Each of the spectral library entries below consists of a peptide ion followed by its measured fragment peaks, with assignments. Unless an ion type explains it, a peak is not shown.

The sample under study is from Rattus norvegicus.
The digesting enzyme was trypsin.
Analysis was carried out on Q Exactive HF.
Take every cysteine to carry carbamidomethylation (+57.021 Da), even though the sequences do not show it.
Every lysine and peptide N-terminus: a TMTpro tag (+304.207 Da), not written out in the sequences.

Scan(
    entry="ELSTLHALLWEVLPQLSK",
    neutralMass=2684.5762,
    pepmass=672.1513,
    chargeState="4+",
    Mz=np.array([110.071, 159.091, 198.123, 226.118, 305.214, 339.202, 451.319, 538.351, 651.436, 761.484, 762.467, 779.494, 830.494, 848.504, 859.520, 876.546, 957.568, 985.563, 1028.604, 1056.600, 1141.688, 1169.683, 1254.773, 1282.768, 1440.851, 1468.841, 1569.895, 1579.876, 1597.889, 1668.962, 1696.958, 1810.039]),
    ab=np.array([10, 4, 6, 27, 2, 6, 17, 44, 36, 5, 7, 8, 3, 14, 8, 44, 3, 35, 2, 71, 7, 76, 7, 67, 10, 27, 7, 2, 100, 4, 27, 3]),
    annotation=["Imm-H", "Imm-W", "int. PQ-CO", "int. PQ", "intact tag", "int. LPQ", "y1", "y2", "y3", "y4-H2O", "y4-NH3", "y4", "b5-H2O", "b5", "y5-NH3", "y5", "a6", "b6", "a7", "b7", "a8", "b8", "a9", "b9", "a10", "b10", "a11", "b11-H2O", "b11", "a12", "b12", "b13"]
)
ID confidence: firm, 99%

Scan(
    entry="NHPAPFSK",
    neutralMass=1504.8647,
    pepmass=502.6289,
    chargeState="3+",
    Mz=np.array([110.071, 120.081, 141.102, 169.097, 217.133, 235.119, 245.128, 305.214, 332.160, 391.262, 418.254, 419.257, 451.319, 528.321, 538.351, 539.289, 556.316, 653.369, 667.409, 685.420, 696.411, 707.378, 724.406, 764.461, 782.472, 853.509, 950.562]),
    ab=np.array([16, 2, 8, 4, 14, 1, 5, 4, 1, 2, 2, 31, 10, 36, 34, 5, 100, 13, 1, 24, 15, 2, 18, 4, 52, 4, 3]),
    annotation=["Imm-H", "Imm-F", "int. PA-CO", "int. PA", "int. PF-CO", "int. HP", "int. PF", "intact tag", "int. PFS", "a1", "y5-H2O++", "b1", "y1", "a2", "y2", "b2-NH3", "b2", "b3", "y3-H2O", "y3", "a4", "b4-NH3", "b4", "y4-H2O", "y4", "y5", "y6"]
)
ID confidence: firm, 99%

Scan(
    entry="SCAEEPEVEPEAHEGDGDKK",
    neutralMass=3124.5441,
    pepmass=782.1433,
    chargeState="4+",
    Mz=np.array([110.071, 199.108, 227.102, 326.171, 455.213, 552.277, 564.241, 623.314, 752.356, 853.404, 881.398, 883.621, 1055.670, 1107.494, 1170.697, 1206.562, 1227.719, 1335.602, 1356.761, 1493.820, 1564.857, 1693.899, 1772.942, 1790.951, 1901.984, 1919.996, 2019.064, 2245.159, 3125.549]),
    ab=np.array([9, 7, 22, 7, 7, 8, 5, 17, 37, 8, 91, 12, 31, 28, 8, 12, 30, 18, 25, 37, 23, 8, 6, 100, 17, 13, 9, 24, 21]),
    annotation=["Imm-H", "int. EP-CO", "int. EP", "int. PEV", "int. EPEV", "b2", "int. PEAHE", "b3", "b4", "a5", "b5", "y2", "y4", "b7", "y5", "b8", "y6", "b9", "y7", "y8", "y9", "y10", "y11-H2O", "y11", "y12-H2O", "y12", "y13", "y15", "prec"]
)
ID confidence: firm, 99%